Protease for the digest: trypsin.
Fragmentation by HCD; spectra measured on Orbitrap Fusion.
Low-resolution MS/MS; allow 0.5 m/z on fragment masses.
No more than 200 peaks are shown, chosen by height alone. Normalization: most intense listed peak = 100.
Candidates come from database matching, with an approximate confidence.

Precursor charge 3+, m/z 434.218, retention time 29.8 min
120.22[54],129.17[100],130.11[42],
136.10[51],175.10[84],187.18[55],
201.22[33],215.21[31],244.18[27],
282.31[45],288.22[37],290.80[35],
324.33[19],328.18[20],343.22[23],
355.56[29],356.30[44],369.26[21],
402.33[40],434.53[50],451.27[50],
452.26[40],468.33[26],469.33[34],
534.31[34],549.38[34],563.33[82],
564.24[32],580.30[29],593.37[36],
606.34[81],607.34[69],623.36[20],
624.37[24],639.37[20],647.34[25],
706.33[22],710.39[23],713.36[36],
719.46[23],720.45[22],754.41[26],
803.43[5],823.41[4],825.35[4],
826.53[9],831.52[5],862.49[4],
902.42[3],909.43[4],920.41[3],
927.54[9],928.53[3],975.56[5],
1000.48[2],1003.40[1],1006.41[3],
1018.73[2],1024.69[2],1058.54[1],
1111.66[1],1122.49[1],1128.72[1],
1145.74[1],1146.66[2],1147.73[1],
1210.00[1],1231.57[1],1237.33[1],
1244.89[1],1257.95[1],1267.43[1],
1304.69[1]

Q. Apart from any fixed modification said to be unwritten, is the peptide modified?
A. No, nothing to report.

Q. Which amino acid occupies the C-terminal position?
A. Arginine (R).

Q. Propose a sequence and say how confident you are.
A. DATLSSYSLSTR
Certainty: highly likely
Alternative assignments: none close

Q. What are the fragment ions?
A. 136.10 imm Y; 175.10 y1; 187.18 b2; 282.31 y5++; 288.22 b3 or b6++; 563.33 y5; 564.24 y5 M+1; 593.37 y11++; 825.35 b8; 920.41 b9-H2O

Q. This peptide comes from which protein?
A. Regulator of telomere elongation helicase 1 (Rtel1, Q0VGM9), residues 777 to 788.

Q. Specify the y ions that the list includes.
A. y1, y5 and y11.